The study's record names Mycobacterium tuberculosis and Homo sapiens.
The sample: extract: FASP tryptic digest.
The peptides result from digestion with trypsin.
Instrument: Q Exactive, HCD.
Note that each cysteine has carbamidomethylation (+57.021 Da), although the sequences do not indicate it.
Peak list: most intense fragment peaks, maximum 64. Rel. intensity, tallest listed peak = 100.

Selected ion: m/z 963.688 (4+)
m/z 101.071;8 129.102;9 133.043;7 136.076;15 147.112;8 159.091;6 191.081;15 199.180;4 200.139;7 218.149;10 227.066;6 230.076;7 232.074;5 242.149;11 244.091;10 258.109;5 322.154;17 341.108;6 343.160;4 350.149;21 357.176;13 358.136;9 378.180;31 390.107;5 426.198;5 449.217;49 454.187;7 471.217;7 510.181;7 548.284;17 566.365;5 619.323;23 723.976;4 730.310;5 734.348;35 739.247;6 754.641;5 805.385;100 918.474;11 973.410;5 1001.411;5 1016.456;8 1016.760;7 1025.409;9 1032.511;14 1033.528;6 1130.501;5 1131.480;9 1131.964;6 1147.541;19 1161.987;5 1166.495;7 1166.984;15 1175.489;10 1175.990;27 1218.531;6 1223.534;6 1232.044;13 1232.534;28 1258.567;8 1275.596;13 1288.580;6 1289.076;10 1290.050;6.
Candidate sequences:
1) YWCNDGKTPGAVNACHLSCSALLQDNIADAVACAK with an M+1 precursor, probability 0.75
2) YWCNDGKTPGAVN[Deamidated]ACHLSCSALLQDNIADAVACAK, probability 0.15
Protein match: Lysozyme C (LYZ, P61626)
Position in protein: 81-115
Protein's organism: Homo sapiens
Neutral mass: 3850.723 Da (M+1 peak)
Annotated peaks for the leading candidate: 101.071: Q immonium; 129.102: y1-H2O; 133.043: C(cam) immonium; 136.076: Y immonium; 147.112: y1; 159.091: W immonium; 200.139: y2-H2O; 218.149: y2; 230.076: internal ND; 232.074: internal AC; 242.149: internal LQ; 244.091: internal QD; 258.109: internal ADA; 322.154: a2; 343.160: internal DNI; 350.149: b2; 357.176: internal LQD; 358.136: internal QDN; 378.180: y3; 390.107: internal CND; 449.217: y4; 471.217: internal LQDN; 510.181: b3; 548.284: y5; 619.323: y6; 734.348: y7; 739.247: b5; 805.385: y8; 918.474: y9; 1025.409: b8; 1032.511: y10; 1130.501: y11-NH3; 1147.541: y11; 1166.495: b21-H2O^2+; 1166.984: b21-NH3^2+; 1175.489: b21^2+; 1175.990: b21^2+ M+1; 1232.044: b22^2+; 1258.567: y12-NH3; 1275.596: y12; 1288.580: b23^2+; 1289.076: b23^2+ M+1